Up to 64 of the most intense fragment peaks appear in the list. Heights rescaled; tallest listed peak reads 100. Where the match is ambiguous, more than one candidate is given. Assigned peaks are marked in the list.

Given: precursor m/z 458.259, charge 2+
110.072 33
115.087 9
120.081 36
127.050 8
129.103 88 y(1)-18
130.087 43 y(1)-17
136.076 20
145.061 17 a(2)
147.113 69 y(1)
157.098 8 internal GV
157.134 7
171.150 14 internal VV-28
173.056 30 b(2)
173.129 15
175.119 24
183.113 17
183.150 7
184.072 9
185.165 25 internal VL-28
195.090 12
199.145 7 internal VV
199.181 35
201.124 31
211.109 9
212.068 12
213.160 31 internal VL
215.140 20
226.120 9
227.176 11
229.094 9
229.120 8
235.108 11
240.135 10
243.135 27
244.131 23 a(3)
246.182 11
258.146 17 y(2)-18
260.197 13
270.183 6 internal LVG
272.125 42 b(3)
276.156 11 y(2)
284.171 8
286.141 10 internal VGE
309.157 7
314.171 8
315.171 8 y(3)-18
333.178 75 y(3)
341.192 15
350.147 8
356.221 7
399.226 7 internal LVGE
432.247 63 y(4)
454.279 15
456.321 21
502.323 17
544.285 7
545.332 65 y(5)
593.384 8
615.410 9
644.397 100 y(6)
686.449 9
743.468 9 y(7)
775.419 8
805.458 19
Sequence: DGVVLVGEK (toss-up, 50%); or DGVVLGVEK (toss-up, 45%)
The evidence is split between these peptides.
Precursor neutral mass: 914.503 Da

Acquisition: Digestion protease: trypsin. Fragmentation used: HCD.